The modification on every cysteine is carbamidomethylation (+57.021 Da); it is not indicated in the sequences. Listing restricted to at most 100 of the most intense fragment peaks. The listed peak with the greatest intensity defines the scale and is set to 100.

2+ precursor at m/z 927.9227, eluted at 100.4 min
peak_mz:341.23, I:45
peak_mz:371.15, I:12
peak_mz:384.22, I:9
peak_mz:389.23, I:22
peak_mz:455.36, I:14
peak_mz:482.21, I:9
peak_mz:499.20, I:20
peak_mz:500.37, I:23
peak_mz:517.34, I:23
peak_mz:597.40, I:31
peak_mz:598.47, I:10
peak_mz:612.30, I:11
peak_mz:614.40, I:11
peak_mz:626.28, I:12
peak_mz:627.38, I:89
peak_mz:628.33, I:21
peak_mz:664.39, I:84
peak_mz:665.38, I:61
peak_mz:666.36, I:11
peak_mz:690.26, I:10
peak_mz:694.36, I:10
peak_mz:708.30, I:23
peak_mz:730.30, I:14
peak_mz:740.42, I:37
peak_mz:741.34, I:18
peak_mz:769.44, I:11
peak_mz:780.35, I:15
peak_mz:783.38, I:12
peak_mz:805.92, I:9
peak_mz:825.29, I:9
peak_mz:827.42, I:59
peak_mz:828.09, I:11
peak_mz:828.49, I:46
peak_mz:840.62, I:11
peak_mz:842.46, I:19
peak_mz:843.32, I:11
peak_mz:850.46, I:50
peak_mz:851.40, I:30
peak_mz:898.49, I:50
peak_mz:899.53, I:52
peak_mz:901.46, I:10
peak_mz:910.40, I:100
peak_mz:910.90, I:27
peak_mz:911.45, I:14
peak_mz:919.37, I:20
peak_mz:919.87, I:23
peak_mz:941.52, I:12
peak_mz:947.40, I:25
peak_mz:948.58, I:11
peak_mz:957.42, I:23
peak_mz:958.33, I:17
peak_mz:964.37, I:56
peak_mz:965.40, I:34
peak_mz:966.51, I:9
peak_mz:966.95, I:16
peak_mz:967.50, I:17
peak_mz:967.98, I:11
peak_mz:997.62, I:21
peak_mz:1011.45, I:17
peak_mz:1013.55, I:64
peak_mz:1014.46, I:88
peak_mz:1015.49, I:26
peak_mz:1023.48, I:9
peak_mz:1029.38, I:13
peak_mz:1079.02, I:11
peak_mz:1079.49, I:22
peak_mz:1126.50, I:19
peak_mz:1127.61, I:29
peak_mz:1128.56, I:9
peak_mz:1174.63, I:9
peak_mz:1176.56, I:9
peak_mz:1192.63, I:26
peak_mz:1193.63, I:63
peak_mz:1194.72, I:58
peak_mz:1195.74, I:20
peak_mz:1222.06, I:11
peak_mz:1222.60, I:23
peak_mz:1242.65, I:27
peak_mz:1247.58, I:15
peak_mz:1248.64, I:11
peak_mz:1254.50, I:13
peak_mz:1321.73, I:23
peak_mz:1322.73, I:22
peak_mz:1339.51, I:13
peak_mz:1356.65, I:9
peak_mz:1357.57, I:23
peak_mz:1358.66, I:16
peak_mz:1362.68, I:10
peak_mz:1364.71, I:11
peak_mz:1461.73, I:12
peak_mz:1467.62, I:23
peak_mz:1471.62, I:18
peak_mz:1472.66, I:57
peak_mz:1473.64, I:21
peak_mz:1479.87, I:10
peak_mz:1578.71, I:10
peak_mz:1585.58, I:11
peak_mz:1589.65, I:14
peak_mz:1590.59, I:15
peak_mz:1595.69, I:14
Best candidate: VGNLDDDLDAYFQQGGK (confidence 99%)
Modifications: none
Formula: C80H119N21O30
Matched intensity: 23%
Bonds covered: 10 of 16
Source protein: RRM domain-containing protein (AB1Y20_001944, A0AB34JA90)
Residues: 887-903
Species: Prymnesium parvum
Precursor neutral mass: 1853.831 Da
Fragment assignments: y4-H2O 371.15; b4 384.22; y4 389.23; b5-NH3 482.21; b5 499.20; y5 517.34; b6-NH3 597.40; b6-NH3 iso1 598.47; b6 614.40; y6 664.39; y7 827.42; b8 842.46; b8 iso1 843.32; y8 898.49; b9 957.42; b9 iso1 958.33; b10-NH3 1011.45; y9 1013.55; y10 1126.50; b11-NH3 1174.63; y12 1356.65; y13 1471.62

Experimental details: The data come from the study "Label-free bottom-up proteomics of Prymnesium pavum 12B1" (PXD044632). Sample: Prymnesium parvum. The sample: strain: 12B1; material: lyophilized cell pellet; extract: tryptic peptides (urea/SDS lysate). Proteolysis was carried out with trypsin. Setup: Orbitrap Fusion, CID. Fragment m/z values are accurate only to about 0.5.